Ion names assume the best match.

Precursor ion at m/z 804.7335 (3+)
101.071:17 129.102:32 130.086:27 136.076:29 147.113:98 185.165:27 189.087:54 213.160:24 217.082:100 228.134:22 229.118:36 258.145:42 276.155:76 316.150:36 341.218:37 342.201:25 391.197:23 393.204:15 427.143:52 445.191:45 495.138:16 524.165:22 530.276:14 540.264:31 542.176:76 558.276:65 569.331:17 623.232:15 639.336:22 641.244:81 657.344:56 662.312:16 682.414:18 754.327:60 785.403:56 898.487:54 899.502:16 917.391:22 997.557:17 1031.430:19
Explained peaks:
147.113,y1
276.155,y2
542.176,y4
641.244,y5
754.327,y6
917.391,y7
1031.430,y8
217.082,b2
316.150,b3
445.191,b4
558.276,b5
657.344,b6
785.403,b7
898.487,b8
997.557,b9
129.102,y1-H2O
130.086,y1-NH3
258.145,y2-H2O
524.165,y4-H2O
623.232,y5-H2O
540.264,b5-H2O
639.336,b6-H2O
189.087,a2
185.165,int(LV-CO)
213.160,int(LV)
228.134,int(VQ)
229.118,int(EV)
341.218,int(LVQ)
342.201,int(VEL)
391.197,int(NYL)
495.138,int(VDC[Trioxidation]E)
101.071,imm(Q)
136.076,imm(Y)
Rank 1: SEVELVQIVIDGVNYLVDC[Trioxidation]EK - 0.90
Modifications: trioxidation on C19
Calculated monoisotopic mass: 2411.1778 Da
Intensity explained: 90%
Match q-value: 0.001
Protein match: Creatine kinase S-type, mitochondrial (Ckmt2, Q6P8J7)
Location: 379-399

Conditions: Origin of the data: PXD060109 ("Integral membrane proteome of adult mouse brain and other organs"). The sample comes from Mus musculus. Protein cleavage by trypsin.